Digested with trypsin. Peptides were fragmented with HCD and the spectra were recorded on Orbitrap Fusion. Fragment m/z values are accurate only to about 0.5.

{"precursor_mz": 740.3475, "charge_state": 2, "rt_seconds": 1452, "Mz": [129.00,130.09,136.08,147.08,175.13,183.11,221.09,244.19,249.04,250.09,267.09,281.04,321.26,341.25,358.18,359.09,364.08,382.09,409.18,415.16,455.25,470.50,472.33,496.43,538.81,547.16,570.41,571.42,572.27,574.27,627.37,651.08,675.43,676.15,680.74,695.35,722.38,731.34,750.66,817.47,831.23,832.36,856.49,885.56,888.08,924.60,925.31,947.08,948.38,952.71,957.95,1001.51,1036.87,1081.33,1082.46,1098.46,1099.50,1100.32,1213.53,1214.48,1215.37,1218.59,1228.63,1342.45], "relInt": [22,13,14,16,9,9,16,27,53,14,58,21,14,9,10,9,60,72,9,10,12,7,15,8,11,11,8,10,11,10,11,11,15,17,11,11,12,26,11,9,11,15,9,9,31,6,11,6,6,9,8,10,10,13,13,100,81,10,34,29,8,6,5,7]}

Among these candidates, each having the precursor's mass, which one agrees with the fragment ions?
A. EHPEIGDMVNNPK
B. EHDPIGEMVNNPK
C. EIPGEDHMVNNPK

(B)

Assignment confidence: 99%
What each peak is:
ion	m/z
y1-H2O	129.00
y1	147.08
y2	244.19
b2-H2O	249.04
b2	267.09
y3	358.18
b3-H2O	364.08
b3	382.09
y4-NH3 or b8++	455.25
y4	472.33
y5	571.42
b5-H2O	574.27
prec-H2O++	731.34
y7	831.23
y9	1001.51
y10	1098.46
y10 13C	1099.50
y11	1213.53
y11 13C	1214.48
b11-H2O	1218.59